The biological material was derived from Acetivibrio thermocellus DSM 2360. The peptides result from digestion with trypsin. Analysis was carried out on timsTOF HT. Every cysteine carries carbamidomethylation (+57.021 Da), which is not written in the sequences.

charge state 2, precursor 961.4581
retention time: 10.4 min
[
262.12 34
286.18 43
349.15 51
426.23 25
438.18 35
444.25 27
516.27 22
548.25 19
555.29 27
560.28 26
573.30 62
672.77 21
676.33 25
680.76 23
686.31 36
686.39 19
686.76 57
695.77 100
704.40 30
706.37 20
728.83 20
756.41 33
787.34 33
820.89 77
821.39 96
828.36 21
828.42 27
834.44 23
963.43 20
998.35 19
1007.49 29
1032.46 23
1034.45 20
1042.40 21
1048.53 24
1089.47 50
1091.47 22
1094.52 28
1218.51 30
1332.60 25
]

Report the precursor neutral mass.
Mass (neutral) 1920.902 Da, computed as (m/z − 1.00728) × 2.

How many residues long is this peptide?
Residues: 18.

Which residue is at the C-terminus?
Residue: lysine (K).

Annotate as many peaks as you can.
573.30 [b6-H2O] | 1089.47 [y10] | 286.18 [b3] | 686.31 [y5] | 438.18 [y3] | 787.34 [y6] | 704.40 [b7] | 1218.51 [y11] | 444.25 [b5] | 426.23 [b5-H2O] | 1048.53 [b11] | 1032.46 [y9] | 686.39 [b7-H2O]

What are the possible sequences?
SVVASFIEGASSTTFCMK
Est. probability: 99%

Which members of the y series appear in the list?
y3, y5, y6, y9, y10 and y11.